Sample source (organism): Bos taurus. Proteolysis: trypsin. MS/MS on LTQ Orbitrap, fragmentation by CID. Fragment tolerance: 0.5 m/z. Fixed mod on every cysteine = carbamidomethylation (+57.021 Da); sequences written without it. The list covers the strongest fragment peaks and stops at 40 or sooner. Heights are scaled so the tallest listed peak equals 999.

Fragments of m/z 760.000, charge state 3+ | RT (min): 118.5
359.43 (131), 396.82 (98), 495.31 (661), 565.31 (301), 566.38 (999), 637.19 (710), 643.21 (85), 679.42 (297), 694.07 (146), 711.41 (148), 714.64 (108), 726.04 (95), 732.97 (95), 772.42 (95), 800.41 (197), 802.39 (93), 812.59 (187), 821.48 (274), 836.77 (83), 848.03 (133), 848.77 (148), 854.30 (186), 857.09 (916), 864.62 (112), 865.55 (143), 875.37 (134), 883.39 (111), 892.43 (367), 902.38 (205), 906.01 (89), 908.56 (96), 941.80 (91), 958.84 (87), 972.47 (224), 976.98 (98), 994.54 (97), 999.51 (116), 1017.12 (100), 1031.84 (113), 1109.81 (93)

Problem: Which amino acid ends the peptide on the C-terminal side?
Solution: Arginine [R].

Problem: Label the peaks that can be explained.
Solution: 495.31 = y(3), 566.38 = y(4), 865.55 = y(7), 994.54 = y(8), 800.41 = b(7), 643.21 = b(11)(2+), 857.09 = b(15)(2+), 892.43 = b(16)(2+), 972.47 = b(17)(2+), 848.03 = b(15)-H2O(2+), 772.42 = a(7), 637.19 = y(5) or b(6), 812.59 = b(14)-H2O(2+) or y(13)-H2O(2+), 821.48 = y(13)(2+) or b(14)(2+)

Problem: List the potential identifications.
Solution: GSFSEEYKQLDEDLAACCR (confident)

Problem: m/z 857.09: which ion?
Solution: Peak m/z 857.09 -> b(15)(2+): the first 15 residues (GSFSEEYKQLDEDLA), charge 2+.

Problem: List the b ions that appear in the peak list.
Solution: b7, b11, b15, b16 and b17.

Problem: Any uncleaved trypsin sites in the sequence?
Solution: Cleavage was missed after K8, for a total of 1.

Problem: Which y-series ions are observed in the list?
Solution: y3, y4, y7 and y8.